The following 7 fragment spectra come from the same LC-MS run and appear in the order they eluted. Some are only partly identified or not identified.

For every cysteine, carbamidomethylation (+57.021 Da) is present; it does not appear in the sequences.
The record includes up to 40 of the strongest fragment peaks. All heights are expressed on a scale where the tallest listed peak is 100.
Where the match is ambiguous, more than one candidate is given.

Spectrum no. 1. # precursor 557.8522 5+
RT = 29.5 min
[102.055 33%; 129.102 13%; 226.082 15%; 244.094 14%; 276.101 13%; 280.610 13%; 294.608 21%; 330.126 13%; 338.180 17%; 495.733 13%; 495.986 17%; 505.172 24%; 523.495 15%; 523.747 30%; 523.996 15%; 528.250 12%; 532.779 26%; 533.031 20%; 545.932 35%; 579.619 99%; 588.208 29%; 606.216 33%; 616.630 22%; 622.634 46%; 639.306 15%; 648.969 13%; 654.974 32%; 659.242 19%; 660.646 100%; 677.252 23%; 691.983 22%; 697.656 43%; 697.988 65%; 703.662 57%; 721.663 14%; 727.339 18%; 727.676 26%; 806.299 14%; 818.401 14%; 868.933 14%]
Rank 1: M(ox)QNDTAENETTEKEEKSESRQER
Confidence: 90%
Competing matches: none close
Peak assignments: y5 2+ (338.18), y10 2+ (639.31), y13 2+ (818.40), y13 3+ (545.93), y14 2+ (868.93), y14 3+ (579.62), y15 3+ (622.63), y16 3+ (660.65), y17 3+ (703.66), y18 3+ (727.34), b2 (276.10), b4 (505.17), b5 (606.22), b6 (677.25), b7 (806.30), b5-H2O (588.21), b6-H2O (659.24), int. EN-H2O (226.08), int. EN (244.09), imm(E) (102.06), y18 3+ 13C (727.68)

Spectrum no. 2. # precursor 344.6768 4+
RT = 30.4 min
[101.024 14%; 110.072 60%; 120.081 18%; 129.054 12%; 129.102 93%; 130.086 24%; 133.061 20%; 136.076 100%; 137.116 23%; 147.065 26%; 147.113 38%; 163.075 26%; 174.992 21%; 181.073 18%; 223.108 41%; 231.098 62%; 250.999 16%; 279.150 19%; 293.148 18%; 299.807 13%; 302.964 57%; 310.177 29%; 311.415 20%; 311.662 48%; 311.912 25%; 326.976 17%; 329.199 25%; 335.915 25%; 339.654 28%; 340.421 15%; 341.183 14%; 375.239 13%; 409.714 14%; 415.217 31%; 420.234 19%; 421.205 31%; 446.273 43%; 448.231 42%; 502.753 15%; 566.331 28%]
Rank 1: DQKWHDKQYK
Confidence: 99%
Competing matches: none close
Peak assignments: y1 (147.11), y2 (310.18), y4 (566.33), y5 2+ (341.18), y6 2+ (409.71), y7 2+ (502.75), y1-H2O (129.10), y1-NH3 (130.09), y2-NH3 (293.15), y3-NH3 (421.21), b5-NH3 2+ (339.65), parent-NH3 4+ (340.42), imm(H) (110.07), imm(Y) (136.08)

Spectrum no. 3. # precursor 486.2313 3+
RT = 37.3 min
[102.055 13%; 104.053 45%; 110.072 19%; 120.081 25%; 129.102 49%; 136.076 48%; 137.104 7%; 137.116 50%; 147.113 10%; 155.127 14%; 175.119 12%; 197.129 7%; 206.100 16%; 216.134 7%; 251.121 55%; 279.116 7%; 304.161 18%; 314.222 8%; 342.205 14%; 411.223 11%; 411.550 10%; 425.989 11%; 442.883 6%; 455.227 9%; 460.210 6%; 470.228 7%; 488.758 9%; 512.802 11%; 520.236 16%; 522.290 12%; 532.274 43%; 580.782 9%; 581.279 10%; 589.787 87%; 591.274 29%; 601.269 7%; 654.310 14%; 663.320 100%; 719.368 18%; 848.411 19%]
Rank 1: MFDSKEKASEER
Confidence: 99%
Competing matches: none close
Peak assignments: y1 (175.12), y2 (304.16), y4 (520.24), y5 (591.27), y6 (719.37), y7 (848.41), y8 2+ (488.76), y9 2+ (532.27), y10 2+ (589.79), y11 2+ (663.32), b2 (279.12), y10-H2O 2+ (580.78), y10-NH3 2+ (581.28), y11-H2O 2+ (654.31), a2 (251.12), int. SK (216.13), imm(E) (102.06), imm(M) (104.05), imm(F) (120.08)

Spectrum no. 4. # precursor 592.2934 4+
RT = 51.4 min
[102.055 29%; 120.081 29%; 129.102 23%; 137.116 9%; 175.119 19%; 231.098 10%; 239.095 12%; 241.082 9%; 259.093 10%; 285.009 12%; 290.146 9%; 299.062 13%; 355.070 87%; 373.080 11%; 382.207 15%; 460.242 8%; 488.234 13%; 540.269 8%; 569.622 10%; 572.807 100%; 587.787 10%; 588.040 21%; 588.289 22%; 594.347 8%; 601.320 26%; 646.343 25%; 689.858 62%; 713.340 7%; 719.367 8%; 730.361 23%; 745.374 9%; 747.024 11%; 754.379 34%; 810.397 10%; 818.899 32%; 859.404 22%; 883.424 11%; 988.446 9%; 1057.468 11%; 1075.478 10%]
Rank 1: KTEELEEESFPERSKKEDR
Confidence: 99%
Competing matches: none close
Peak assignments: y1 (175.12), y2 (290.15), y9 2+ (572.81), y9 3+ (382.21), y10 2+ (646.34), y11 2+ (689.86), y11 3+ (460.24), y12 2+ (754.38), y13 2+ (818.90), y14 2+ (883.42), b4 (488.23), b5 (601.32), b6 (730.36), b7 (859.40), b8 (988.45), b9 (1075.48), b6-NH3 (713.34), b9-H2O (1057.47), parent-H2O 4+ (587.79), parent-NH3 4+ (588.04), int. TE (231.10), int. EE-H2O (241.08), int. EE (259.09), imm(E) (102.06), imm(F) (120.08), parent-NH3 4+ 13C (588.29)

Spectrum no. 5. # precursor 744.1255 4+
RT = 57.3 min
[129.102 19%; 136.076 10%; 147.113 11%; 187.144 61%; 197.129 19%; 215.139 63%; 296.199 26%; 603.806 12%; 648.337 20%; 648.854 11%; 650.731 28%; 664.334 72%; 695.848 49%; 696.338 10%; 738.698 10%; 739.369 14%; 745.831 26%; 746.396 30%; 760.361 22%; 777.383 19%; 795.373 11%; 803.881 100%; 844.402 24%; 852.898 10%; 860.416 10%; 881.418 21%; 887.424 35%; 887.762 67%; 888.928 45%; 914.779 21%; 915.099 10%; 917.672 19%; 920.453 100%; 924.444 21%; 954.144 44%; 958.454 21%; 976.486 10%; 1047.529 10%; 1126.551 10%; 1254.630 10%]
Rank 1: LTVENSPKQEAGISEGQGTAGEEEEKKK
Confidence: 99%
Competing matches: none close
Peak assignments: y1 (147.11), y8 (976.49), y9 (1047.53), y13 2+ (695.85), y14 2+ (760.36), y15 2+ (803.88), y16 2+ (860.42), y17 2+ (888.93), y18 2+ (924.44), y22 3+ (777.38), y24 3+ (844.40), y25 3+ (887.42), y26 3+ (920.45), y27 3+ (954.14), b2 (215.14), b12 (1254.63), y1-H2O (129.10), y15-NH3 2+ (795.37), b2-H2O (197.13), b3-H2O (296.20), a2 (187.14), y25 3+ 13C (887.76)

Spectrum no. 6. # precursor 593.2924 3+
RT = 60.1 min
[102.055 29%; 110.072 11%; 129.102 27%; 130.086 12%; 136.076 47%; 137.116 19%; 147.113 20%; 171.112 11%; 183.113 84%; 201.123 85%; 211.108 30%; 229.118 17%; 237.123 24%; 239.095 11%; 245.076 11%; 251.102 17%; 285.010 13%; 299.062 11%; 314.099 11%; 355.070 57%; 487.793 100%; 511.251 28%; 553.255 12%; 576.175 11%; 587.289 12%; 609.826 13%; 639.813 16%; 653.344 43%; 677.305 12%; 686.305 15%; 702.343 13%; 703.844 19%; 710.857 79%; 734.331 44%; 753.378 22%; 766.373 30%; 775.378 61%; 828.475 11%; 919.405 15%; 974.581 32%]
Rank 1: EVEN(deam)SEDPKFREAVK
Confidence: 90%
Competing matches: none close
Peak assignments: y1 (147.11), y8 (974.58), y8 2+ (487.79), y10 2+ (609.83), y11 2+ (653.34), y12 2+ (710.86), y13 2+ (775.38), b2 (229.12), y1-H2O (129.10), y1-NH3 (130.09), y12-NH3 2+ (702.34), y13-H2O 2+ (766.37), b2-H2O (211.11), a1 (102.06), a2 (201.12), parent-H2O 3+ (587.29), int. AV (171.11), int. EN(deam) (245.08)

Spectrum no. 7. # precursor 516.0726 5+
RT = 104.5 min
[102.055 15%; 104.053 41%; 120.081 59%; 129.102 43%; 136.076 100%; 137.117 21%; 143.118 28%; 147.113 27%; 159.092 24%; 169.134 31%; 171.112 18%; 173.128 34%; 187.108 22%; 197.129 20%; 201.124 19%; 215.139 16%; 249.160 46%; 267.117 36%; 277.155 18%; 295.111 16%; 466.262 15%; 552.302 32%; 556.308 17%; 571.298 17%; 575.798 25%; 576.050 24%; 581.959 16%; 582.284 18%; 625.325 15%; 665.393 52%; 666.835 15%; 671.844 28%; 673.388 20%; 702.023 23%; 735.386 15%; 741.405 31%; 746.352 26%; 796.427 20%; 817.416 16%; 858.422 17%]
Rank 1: IYPVTEIQEAHKYMEANKNIGK
Confidence: 60%
Competing matches: none close
Peak assignments: y1 (147.11), y6 (673.39), y16 3+ (625.33), y18 3+ (702.02), b2 (277.16), y1-H2O (129.10), y2-NH3 (187.11), b5-H2O (556.31), a2 (249.16), imm(E) (102.06), imm(M) (104.05), imm(Y) (136.08)

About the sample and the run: Source species: Homo sapiens. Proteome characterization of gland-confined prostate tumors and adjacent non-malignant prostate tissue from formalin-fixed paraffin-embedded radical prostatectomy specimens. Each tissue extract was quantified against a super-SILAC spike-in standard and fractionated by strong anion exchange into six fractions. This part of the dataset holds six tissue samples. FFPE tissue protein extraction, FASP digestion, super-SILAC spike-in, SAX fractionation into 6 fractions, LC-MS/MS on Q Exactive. Sample conditions: material: FFPE prostate tissue; extract: whole cell protein extract; method: super-SILAC spike-in, SAX fractionation, Q Exactive. Proteolytic enzyme: trypsin. The spectra were recorded with HCD fragmentation.